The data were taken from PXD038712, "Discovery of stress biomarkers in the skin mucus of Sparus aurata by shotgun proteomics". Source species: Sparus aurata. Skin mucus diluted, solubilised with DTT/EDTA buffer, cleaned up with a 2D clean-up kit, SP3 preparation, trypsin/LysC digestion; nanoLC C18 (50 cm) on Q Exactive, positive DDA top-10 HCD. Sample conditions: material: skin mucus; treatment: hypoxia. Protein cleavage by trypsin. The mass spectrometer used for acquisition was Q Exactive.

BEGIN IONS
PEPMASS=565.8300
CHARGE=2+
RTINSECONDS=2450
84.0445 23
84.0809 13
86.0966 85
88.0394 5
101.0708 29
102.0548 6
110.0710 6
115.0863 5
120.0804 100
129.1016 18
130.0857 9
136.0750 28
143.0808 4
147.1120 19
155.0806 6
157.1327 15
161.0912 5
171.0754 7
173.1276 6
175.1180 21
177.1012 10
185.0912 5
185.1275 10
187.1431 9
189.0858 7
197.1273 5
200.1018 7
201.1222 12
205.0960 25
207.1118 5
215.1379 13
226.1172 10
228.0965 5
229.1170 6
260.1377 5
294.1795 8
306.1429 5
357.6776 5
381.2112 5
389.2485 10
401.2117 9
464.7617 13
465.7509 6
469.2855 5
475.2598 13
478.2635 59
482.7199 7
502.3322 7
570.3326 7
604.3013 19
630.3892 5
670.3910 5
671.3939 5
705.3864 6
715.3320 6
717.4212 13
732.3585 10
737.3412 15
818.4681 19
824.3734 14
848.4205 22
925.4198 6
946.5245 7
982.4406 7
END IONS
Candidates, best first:
1. LAQTSQITIR: 99%
Modified residues: none; Precursor mass error: -0.1 ppm; Share of listed intensity explained: 30%; Protein match: Diacylglycerol kinase (DGKA, A0A671YK00); Residues: 666-675; Precursor neutral mass: 1129.645 Da; Order taken from the database: L1-A2, T8-I9
Explained peaks: 84.04 [imm. Q-NH3], 86.10 [imm. L/I], 101.07 [imm. Q], 157.13 [a2], 175.12 [y1], 185.13 [b2], 389.25 [y3], 464.76 [y8-H2O 2+], 502.33 [y4], 630.39 [y5], 717.42 [y6], 818.47 [y7], 946.52 [y8]
Likely co-fragmented peptide: FGTSGSDPSFK, 2+, precursor 565.26. Ions: 147.11 [y1], 205.10 [b2], 294.18 [y2], 306.14 [b3], 381.21 [y3], 478.26 [y4], 737.34 [y7], 824.37 [y8], 925.42 [y9], 982.44 [y10]